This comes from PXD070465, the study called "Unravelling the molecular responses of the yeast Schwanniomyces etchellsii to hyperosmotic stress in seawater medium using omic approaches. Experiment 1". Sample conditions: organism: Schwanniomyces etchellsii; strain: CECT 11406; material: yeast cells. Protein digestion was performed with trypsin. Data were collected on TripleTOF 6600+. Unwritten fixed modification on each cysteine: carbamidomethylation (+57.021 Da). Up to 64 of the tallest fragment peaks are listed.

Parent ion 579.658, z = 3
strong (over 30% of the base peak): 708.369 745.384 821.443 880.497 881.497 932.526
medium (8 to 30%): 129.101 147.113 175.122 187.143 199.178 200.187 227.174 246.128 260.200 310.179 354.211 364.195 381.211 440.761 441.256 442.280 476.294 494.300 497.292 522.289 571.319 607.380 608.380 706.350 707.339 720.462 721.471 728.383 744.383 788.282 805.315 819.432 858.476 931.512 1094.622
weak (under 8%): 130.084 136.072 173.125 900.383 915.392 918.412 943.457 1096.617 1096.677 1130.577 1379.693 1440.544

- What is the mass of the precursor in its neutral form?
  First m/z − 1.00728, then × 3: 1735.952 Da.

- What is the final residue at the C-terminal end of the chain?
  Lysine, written K.

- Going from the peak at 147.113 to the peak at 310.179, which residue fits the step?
  Here the gap is 163.066, a match for tyrosine (Y) with its residue mass of 163.063.

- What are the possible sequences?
  GKQSLETICLLLAYK
Probability: 0.99

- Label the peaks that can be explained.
  129.101 (y1-H2O), 130.084 (y1-NH3), 147.113 (y1), 310.179 (y2), 381.211 (y3), 494.300 (y4), 497.292 (y8++), 607.380 (y5), 720.462 (y6), 744.383 (b7), 880.497 (y7), 1094.622 (y9), 1130.577 (b10)

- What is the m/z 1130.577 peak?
  The signal at m/z 1130.577 corresponds to b10, namely the first 10 residues (GKQSLETICL), charge 1+.

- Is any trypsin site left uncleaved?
  After K2; 1 in total.

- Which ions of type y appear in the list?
  y1, y2, y3, y4, y5, y6, y7, y8 and y9.

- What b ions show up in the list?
  b7 and b10.